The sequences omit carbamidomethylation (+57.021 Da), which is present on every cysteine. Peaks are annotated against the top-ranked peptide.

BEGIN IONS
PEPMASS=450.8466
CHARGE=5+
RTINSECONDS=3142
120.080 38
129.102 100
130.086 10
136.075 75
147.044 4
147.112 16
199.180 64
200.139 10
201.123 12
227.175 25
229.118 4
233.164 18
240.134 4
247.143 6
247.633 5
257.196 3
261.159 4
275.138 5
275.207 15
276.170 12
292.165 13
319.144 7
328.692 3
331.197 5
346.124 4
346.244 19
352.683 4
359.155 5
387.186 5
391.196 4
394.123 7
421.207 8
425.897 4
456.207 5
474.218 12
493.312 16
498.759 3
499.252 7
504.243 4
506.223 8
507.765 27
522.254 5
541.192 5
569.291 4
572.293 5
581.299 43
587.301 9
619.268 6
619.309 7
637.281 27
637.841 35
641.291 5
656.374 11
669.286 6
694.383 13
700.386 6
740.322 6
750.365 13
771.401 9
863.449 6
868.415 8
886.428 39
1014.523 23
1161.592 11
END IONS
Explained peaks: 147.112 -> y(1) +K; 275.207 -> y(2) +K; 346.244 -> y(3) +A; 493.312 -> y(4) +F; 656.374 -> y(5) +Y; 328.692 -> y(5)++; 771.401 -> y(6) +D; 886.428 -> y(7) +D; 1014.523 -> y(8) +K; 507.765 -> y(8)++; 1161.592 -> y(9) +F; 581.299 -> y(9)++; 637.841 -> y(10)++ +L; 694.383 -> y(11)++ +I; 292.165 -> b(2) +YK; 421.207 -> b(3) +E; 522.254 -> b(4) +T; 637.281 -> b(5) +D; 319.144 -> b(5)++; 750.365 -> b(6) +L; 863.449 -> b(7) +L; 129.102 -> y(1)-H2O; 130.086 -> y(1)-NH3; 257.196 -> y(2)-H2O; 868.415 -> y(7)-H2O; 498.759 -> y(8)-H2O++; 499.252 -> y(8)-NH3++; 572.293 -> y(9)-H2O++; 275.138 -> b(2)-NH3; 504.243 -> b(4)-H2O; 619.268 -> b(5)-H2O; 199.180 -> int(LL-CO); 200.139 -> int(AK); 201.123 -> int(DL-CO); 227.175 -> int(LL); 229.118 -> int(DL); 233.164 -> int(LF-CO); 261.159 -> int(LF); 276.170 -> int(FK); 346.124 -> int(ETD); 359.155 -> int(KDD); 391.196 -> int(FKD); 394.123 -> int(DDY); 474.218 -> int(KETD); 506.223 -> int(FKDD); 541.192 -> int(DDYF); 120.080 -> imm F; 136.075 -> imm Y
Possible identities:
1. YKETDLLILFKDDYFAKK (prob. 99%)
Formula: C108H164N22O30 | Share of listed intensity explained: 91% | Organism: Homo sapiens | Measured neutral mass: 2249.197 Da

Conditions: Species of origin: Homo sapiens. Sample details: clinical group: histologically normal; time: fetal; material: heart; extract: basic reversed-phase peptide fractionation; method: basic reversed-phase fractionation, LTQ Orbitrap Elite; fraction: 17. Proteins were proteolysed with trypsin. Fragmented using HCD.